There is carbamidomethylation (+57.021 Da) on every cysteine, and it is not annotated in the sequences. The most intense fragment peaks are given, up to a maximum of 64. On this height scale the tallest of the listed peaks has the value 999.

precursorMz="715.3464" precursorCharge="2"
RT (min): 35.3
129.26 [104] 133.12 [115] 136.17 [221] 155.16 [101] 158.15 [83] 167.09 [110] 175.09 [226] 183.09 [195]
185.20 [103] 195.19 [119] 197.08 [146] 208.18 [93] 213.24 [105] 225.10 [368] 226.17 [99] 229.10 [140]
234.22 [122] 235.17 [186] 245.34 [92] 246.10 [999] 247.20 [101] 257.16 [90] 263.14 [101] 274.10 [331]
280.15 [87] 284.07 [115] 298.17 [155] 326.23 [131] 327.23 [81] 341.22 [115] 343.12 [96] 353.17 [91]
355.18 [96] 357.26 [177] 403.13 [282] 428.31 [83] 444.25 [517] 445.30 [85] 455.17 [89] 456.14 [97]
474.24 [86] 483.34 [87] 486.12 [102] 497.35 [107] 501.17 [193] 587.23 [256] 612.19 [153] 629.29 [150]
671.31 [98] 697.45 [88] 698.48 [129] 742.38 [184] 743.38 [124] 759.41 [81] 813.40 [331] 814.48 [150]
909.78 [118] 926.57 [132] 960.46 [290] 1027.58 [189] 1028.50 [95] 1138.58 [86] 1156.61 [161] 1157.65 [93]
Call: CLETLAIQCGHK
P(correct): 99%
PTMs: only the fixed ones; Calculated monoisotopic mass: 1428.6854 Da; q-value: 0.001; Organism: Homo sapiens; Stretches of unproven order: C1-L2, H11-K12
Labelled peaks: a1 at 133.12 | a2 at 246.10 | b2 at 274.10 | y2 at 284.07 | y3 at 341.22 | b3 at 403.13 | b4-H2O at 486.12 | y4 at 501.17 | y5 at 629.29 | y6 at 742.38 | y7 at 813.40 | y7 M+1 at 814.48 | y8 at 926.57 | y9 at 1027.58 | y9 M+1 at 1028.50 | y10-H2O at 1138.58 | y10 at 1156.61 | y10 M+1 at 1157.65

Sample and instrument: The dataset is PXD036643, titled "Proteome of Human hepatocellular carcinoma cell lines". The origin of the sample is Homo sapiens. Proteomic profiling of nine commonly used hepatocellular carcinoma cell lines, with each cell line's digest fractionated by high-pH reversed-phase chromatography into six fractions and analysed by data-dependent LC-MS/MS. The aim is a proteome overview of the cell lines and a spectral library for DIA quantification. The runs here are the six fractions of one replicate of the HCCLM3 cell line. Sample conditions: run type: fraction series; strain: HCCLM3; material: cultured cells; health: hepatocellular carcinoma; medium: DMEM with 10% fetal bovine serum; extract: whole-cell lysate tryptic peptides, high-pH reversed-phase fractionated; fraction: 4. The protease here was trypsin. Recorded with HCD fragmentation (instrument: Q Exactive HF). Fragments were measured at unit resolution, so match them within 0.5 m/z.